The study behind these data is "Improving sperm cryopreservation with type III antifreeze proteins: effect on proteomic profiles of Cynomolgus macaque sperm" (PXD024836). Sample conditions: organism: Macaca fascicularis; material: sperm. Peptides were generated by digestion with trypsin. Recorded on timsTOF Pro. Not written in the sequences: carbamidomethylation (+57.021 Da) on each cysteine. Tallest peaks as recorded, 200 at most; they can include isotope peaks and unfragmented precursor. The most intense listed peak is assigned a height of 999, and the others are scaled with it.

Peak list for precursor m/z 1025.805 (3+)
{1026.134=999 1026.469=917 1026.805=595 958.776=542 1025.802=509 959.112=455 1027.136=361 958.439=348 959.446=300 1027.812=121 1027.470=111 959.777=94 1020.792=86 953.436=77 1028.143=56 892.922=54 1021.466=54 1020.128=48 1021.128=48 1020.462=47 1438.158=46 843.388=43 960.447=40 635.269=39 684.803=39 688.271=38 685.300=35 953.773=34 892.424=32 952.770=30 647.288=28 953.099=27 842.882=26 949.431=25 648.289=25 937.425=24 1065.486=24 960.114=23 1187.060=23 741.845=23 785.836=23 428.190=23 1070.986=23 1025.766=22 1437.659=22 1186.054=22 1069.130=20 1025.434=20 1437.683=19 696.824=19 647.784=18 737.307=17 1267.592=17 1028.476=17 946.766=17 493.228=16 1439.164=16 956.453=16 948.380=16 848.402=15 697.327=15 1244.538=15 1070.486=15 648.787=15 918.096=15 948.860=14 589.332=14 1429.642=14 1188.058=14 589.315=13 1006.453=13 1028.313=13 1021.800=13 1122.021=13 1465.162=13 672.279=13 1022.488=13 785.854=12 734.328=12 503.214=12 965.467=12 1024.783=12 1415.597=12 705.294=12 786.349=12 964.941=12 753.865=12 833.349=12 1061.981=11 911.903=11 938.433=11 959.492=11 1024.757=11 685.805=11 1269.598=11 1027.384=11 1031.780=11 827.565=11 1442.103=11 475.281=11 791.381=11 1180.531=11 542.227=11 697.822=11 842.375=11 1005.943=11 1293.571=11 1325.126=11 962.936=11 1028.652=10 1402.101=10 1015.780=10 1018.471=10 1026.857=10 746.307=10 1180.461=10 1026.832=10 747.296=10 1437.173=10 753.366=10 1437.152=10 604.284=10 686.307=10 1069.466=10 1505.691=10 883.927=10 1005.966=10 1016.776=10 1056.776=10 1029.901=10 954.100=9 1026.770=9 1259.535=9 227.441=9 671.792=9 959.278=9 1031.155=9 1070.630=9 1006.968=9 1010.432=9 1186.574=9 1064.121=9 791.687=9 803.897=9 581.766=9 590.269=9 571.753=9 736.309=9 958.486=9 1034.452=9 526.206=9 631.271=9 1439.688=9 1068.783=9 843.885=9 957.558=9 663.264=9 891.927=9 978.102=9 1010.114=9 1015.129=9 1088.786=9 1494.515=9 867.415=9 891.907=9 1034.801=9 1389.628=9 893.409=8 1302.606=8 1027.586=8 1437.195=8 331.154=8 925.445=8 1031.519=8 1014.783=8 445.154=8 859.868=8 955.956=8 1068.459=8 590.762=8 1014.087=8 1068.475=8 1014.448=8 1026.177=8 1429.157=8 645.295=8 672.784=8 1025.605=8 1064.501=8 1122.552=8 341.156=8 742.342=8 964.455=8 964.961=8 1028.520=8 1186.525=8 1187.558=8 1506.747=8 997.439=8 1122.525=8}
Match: AMPQNYQDSLGHEVIVNNQCSTNSLQK, probability 99%
Modified residues: only the fixed ones
Formula: C127H203N39O46S2
Calculated mass: 3074.4186 Da
Backbone bonds with an ion: 18 of 26
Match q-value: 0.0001
Neutral mass: 3074.393 Da
Specificity: one end was not made by the enzyme
Order not shown by the fragments: A1-M2, P3-Q4, S9-L10, G11-H12, C20-T22, S24-Q26
Marked peaks:
y4: 475.281
y5: 589.332
y8: 937.425
y9: 1065.486
y10^2: 590.269
y11: 1293.571
y11^2: 647.288
y12^2: 696.824
y13^2: 753.366
y15^2: 867.415
y17^2: 964.455
y19^2: 1064.501
y20^2: 1122.021
y21^2: 1186.054
y22^2: 1267.592
y25^2: 1437.173
y25^3: 958.439
b4: 428.190
b5: 542.227
b6: 705.294
b7: 833.349
b8: 948.380
b12^2: 671.792
b13^2: 736.309
b14^2: 785.854
b15^2: 842.375
b16^2: 891.927
b18^2: 1005.966
b26^2: 1465.162
y10-NH3^2: 581.766
y17-NH3^2: 955.956
b6-NH3: 688.271
b12-NH3^2: 663.264
b18-NH3^2: 997.439
precursor-NH3^3: 1020.128
precursor^3: 1025.802
int(PQNYQD): 746.307
y11^2+i: 647.784
y11^2+2i: 648.289
y11^2+3i: 648.787
y12^2+i: 697.327
y13^2+i: 753.865
y8+i: 938.433
y17-NH3^2+i: 956.453
y25^3+i: 958.776
y25^3+2i: 959.112
y25^3+3i: 959.446
y17^2+i: 964.961
y17^2+2i: 965.467
precursor-NH3^3+i: 1020.462
precursor-NH3^3+2i: 1020.792
precursor-NH3^3+3i: 1021.128
precursor^3+i: 1026.134
precursor^3+2i: 1026.469
precursor^3+3i: 1026.805
y20^2+i: 1122.525
y25^2+i: 1437.683